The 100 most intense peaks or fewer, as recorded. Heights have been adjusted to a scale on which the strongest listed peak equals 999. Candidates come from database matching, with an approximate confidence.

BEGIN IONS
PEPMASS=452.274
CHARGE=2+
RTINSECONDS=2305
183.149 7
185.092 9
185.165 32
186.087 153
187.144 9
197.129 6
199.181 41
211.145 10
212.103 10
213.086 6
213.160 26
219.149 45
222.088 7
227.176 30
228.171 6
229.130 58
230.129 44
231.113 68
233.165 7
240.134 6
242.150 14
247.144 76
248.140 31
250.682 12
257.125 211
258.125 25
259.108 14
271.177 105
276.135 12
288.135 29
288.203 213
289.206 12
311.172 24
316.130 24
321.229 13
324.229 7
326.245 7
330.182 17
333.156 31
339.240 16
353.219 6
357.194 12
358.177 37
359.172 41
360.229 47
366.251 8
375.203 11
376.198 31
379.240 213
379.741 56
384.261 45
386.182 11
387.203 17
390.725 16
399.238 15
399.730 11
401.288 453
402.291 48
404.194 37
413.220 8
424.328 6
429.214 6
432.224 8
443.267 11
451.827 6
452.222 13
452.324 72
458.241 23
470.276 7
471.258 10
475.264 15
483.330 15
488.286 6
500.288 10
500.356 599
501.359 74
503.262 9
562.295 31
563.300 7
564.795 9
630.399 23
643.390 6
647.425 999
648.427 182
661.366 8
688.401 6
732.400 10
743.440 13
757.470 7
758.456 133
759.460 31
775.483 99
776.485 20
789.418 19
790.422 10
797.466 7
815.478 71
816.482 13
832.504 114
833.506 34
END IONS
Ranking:
  AGQFVIIR (prob. 0.99)
Modifications: none
Calculated monoisotopic mass: 902.5338 Da
Share of listed intensity explained: 79%
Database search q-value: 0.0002
Taxon: Chlorobaculum tepidum
Measured neutral mass: 902.533 Da
Order taken from the database: I7-R8
Matched peaks: 647.425 [y5]; 500.356 [y4]; 401.288 [y3]; 288.203 [y2]; 257.125 [b3]; 648.427 [y5 M+1]; 186.087 [GQ internal]; 758.456 [y6-NH3]; 832.504 [y7]; 271.177 [y2-NH3]; 775.483 [y6]; 247.144 [FV internal]; 501.359 [y4 M+1]; 815.478 [y7-NH3]; 229.130 [a3]; 402.291 [y3 M+1]; 360.229 [FVI internal]; 219.149 [FV-CO internal]; 384.261 [y3-NH3]; 199.181 [II-CO internal]; 404.194 [b4]; 833.506 [y7 M+1]; 185.165 [VI-CO internal]; 333.156 [GQF internal]; 248.140 [QF-CO internal]; 759.460 [y6-NH3 M+1]; 376.198 [a4]; 227.176 [II internal]; 213.160 [VI internal]; 630.399 [y5-NH3]; 776.485 [y6 M+1]; 483.330 [y4-NH3]; 475.264 [a5]; 816.482 [y7-NH3 M+1]; 276.135 [QF internal]; 250.682 [y4++]; 289.206 [y2 M+1]; 375.203 [QFV internal]; 443.267 [precursor-H2O++]; 386.182 [b4-H2O]; 503.262 [b5]; 432.224 [GQFV internal]; 326.245 [VII internal]; 488.286 [QFVI internal]

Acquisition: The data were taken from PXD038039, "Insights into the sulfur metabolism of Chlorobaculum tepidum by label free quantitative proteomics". The sample analysed here came from Chlorobaculum tepidum TLS. Experimental condition: material: extracellular sulfur globules; time: 40 hours post incubation. Enzyme: trypsin. The method of fragmentation was HCD.